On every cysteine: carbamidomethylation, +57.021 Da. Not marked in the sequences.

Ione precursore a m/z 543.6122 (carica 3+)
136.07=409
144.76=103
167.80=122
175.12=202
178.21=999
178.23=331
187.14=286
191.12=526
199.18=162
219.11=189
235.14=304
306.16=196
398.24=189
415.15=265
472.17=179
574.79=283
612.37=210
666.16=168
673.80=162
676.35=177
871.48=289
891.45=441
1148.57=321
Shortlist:
* AFYVTGVTNQK(+114.04)MR | very strong, 99%
Molecular formula: C71H113N21O21S | Precursor error: +0.4 ppm | Share of listed intensity explained: 42% | Source protein: Angiomotin (AMOT, Q4VCS5) | Position in protein: 130-142 | Species: Homo sapiens | Neutral mass: 1627.815 Da | Specificity: one end was not made by the enzyme | Order taken from the database: A1-F2, Y3-V4, T5-V7, T8-N9, Q10-K11
Peak assignments: 136.07 -> imm Y; 175.12 -> y1; 191.12 -> a2; 219.11 -> b2; 306.16 -> y2; 574.79 -> y9(2+); 676.35 -> y4; 891.45 -> y6; 1148.57 -> y9

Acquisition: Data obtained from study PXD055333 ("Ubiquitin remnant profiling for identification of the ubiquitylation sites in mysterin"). Biological source: Homo sapiens. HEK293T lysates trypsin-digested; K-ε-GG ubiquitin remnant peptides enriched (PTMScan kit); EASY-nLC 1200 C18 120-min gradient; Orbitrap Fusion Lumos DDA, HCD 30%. Recorded for this sample: strain: HEK293T; material: cells; genotype: mysterin wild type overexpression; extract: K-ε-GG ubiquitin remnant peptide enrichment. Proteolysis: trypsin. Note that the data were acquired on Orbitrap Fusion Lumos with HCD fragmentation.